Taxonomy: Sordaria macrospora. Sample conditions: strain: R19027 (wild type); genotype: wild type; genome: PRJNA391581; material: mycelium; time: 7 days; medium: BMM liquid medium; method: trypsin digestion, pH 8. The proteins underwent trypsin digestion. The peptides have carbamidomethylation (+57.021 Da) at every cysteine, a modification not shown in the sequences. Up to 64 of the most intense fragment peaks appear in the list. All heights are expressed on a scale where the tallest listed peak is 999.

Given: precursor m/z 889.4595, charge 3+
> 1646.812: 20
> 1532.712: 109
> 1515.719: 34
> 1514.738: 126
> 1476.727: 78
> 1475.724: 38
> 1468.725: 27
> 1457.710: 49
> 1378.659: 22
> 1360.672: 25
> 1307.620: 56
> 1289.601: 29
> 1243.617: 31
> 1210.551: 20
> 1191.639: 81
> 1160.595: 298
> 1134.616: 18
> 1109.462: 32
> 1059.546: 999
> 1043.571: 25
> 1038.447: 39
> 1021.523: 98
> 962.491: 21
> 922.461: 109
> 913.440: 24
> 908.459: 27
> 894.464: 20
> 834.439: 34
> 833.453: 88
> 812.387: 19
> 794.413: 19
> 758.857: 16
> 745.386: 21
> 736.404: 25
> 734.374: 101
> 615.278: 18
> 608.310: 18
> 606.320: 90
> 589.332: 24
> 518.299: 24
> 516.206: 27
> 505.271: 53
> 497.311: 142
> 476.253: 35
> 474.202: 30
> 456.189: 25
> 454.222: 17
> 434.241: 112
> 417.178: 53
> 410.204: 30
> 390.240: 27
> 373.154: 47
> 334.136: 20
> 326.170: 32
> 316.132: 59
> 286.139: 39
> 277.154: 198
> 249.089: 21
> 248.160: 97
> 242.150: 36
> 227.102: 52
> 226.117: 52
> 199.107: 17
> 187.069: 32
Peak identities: 187.07 is internal GE, 199.11 is internal TP, 226.12 is internal GPA, 227.10 is internal PE, 242.15 is internal IQ, 248.16 is y2, 249.09 is internal M(ox)T, 277.15 is b2, 286.14 is internal GEV, 316.13 is internal PAM(ox), 326.17 is internal PEV, 373.15 is internal GPAM(ox), 390.24 is b3, 417.18 is internal PAM(ox)T, 434.24 is y3, 505.27 is y4, 518.30 is b4, 589.33 is b5, 606.32 is y5, 734.37 is y6, 736.40 is b6, 833.45 is y7, 894.46 is a8, 922.46 is b8, 962.49 is y8, 1021.52 is b9, 1059.55 is y9, 1134.62 is b10, 1160.60 is y10, 1191.64 is b11, 1243.62 is y23-NH3^2, 1289.60 is y11-H2O, 1307.62 is y11, 1360.67 is y12-H2O, 1378.66 is y12, 1457.71 is y13-H2O, 1475.72 is y13, 1514.74 is y14-H2O, 1515.72 is y14-NH3, 1532.71 is y14
Proposed peptide: YLIQAFGEVLGPAM(ox)TPEVQTAWTK - 99%
Bonds covered: 20 of 23
Stretches of unproven order: Y1-L2, G7-E8, T23-K24